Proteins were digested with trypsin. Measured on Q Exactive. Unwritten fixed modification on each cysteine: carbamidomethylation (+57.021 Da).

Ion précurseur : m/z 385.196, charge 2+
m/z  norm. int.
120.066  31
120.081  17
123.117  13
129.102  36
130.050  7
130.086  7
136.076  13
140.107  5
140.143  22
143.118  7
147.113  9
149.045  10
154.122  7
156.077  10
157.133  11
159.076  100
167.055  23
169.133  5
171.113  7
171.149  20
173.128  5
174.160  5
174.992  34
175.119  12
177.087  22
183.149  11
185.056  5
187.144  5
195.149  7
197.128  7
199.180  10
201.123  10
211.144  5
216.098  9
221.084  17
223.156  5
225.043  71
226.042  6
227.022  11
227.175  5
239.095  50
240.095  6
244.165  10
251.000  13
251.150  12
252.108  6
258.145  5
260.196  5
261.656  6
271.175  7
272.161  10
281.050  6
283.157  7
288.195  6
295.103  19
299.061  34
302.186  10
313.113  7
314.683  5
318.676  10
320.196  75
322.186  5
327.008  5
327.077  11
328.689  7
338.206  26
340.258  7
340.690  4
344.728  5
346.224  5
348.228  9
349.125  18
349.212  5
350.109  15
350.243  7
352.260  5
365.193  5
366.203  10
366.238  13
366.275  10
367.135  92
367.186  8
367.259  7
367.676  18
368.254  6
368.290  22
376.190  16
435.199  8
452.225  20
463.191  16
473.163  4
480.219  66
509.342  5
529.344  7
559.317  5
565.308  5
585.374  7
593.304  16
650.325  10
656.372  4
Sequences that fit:
  DNHLLGT - 85%
Modifications: none
Molecular formula: C32H52N10O12
Monoisotopic mass: 768.3766 Da
Explained intensity: 32%
Cleavages seen: 4 of 6
Precursor neutral mass: 768.377 Da
Termini: one end was not made by the enzyme
Fragment ions: y2-H2O at 159.076, b3 at 367.135, b4 at 480.219, y1 at 120.066, y2 at 177.087, a4 at 452.225, b3-H2O at 349.125, parent-H2O 2+ at 376.190, b4-NH3 at 463.191, b5 at 593.304, b3-NH3 at 350.109, b6 at 650.325, y3-H2O at 272.161, y6-H2O 2+ at 318.676, y5-H2O 2+ at 261.656, internal-NHL at 365.193, a5 at 565.308